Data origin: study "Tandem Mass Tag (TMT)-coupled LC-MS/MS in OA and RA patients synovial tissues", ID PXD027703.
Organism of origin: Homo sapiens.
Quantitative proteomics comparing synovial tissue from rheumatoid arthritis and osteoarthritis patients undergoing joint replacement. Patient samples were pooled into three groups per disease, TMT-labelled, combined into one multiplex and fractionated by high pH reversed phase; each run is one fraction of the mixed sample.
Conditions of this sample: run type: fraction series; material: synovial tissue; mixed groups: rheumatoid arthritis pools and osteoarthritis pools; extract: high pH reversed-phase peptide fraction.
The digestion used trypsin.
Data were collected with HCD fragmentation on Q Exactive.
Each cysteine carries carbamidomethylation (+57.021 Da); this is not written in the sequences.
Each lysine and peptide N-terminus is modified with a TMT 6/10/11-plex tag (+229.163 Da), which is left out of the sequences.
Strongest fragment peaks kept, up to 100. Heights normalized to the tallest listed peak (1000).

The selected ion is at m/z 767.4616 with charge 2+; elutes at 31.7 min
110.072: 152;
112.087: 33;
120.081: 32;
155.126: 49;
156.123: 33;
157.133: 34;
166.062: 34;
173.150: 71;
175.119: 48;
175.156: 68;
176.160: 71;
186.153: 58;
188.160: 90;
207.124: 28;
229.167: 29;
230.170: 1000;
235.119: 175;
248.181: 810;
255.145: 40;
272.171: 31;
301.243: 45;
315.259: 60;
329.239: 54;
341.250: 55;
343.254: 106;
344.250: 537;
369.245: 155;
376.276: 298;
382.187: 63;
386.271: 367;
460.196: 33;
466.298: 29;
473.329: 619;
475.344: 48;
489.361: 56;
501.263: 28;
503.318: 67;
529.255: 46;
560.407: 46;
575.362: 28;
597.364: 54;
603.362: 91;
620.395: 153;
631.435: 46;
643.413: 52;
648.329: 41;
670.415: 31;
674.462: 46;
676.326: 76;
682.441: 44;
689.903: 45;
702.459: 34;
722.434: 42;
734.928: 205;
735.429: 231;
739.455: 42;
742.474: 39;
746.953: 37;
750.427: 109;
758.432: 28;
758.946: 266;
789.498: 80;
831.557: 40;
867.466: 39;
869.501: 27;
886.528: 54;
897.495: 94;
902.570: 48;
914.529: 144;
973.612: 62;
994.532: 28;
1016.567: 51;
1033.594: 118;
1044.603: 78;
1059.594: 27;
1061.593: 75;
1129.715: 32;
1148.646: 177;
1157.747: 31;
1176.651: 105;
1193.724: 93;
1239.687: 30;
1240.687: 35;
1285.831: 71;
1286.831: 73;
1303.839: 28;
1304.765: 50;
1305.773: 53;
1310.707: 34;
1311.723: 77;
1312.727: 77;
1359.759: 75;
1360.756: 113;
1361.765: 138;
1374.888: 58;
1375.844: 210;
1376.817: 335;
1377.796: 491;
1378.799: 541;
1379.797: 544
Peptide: RPHFFFPK
Confidence: confident, 98%
Calculated monoisotopic mass: 1532.9022 Da | Share of listed intensity explained: 33% | Cleavages seen: 4 of 7 | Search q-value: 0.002 | Taxon: Homo sapiens | Neutral mass: 1532.909 Da | Residues whose order the peaks leave open: P2-F5
Identified fragments:
mz,ion
110.072,H immonium
112.087,R-NH3 immonium
120.081,F immonium
230.170,tag ion
376.276,y(1)
382.187,int(PHF)
386.271,b(1)
466.298,b(2)-NH3
473.329,y(2)
529.255,int(PHFF)
603.362,b(3)-NH3
676.326,int(PHFFF)
750.427,b(4)-NH3
758.946,prec-NH3++
886.528,a(5)
897.495,b(5)-NH3
914.529,b(5)
1033.594,a(6)
1061.593,b(6)
1148.646,y(7)